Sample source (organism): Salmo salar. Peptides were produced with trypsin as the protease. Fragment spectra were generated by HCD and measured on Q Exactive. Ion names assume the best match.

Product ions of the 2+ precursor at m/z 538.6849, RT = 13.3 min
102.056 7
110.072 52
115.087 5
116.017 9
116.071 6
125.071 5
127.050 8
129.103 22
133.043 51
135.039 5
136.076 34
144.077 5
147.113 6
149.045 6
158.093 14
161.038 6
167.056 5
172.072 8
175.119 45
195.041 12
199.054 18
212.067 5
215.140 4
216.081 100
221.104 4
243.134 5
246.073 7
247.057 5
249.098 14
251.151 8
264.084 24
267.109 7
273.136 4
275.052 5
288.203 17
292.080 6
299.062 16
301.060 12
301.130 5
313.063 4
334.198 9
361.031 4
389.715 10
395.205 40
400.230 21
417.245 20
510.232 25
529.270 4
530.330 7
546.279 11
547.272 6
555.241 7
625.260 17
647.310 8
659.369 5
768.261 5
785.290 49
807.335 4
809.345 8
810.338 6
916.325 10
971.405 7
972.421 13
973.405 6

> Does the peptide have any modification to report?
Reportable modification: yes; carbamidomethylation on C1 and carbamidomethylation on C3.

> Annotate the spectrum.
175.12  y1 +R
395.21  y3 +GY
510.23  y4 +D
625.26  y5 +D
785.29  y6 +C(cam)
916.33  y7 +M
292.08  b2 +C(cam)M
158.09  y1-NH3
768.26  y6-NH3
133.04  a1
264.08  a2
136.08  Y immonium

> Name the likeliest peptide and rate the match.
#1 C(cam)MC(cam)DDGYR (prob. 0.99)

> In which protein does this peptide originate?
Vitamin K-dependent protein S (pros1, A0ABM3D9X1), residues 184 to 191 (shared; other genes: 1).

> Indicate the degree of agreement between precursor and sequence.
With a calculated m/z of 538.6833, the error comes to +2.9 ppm.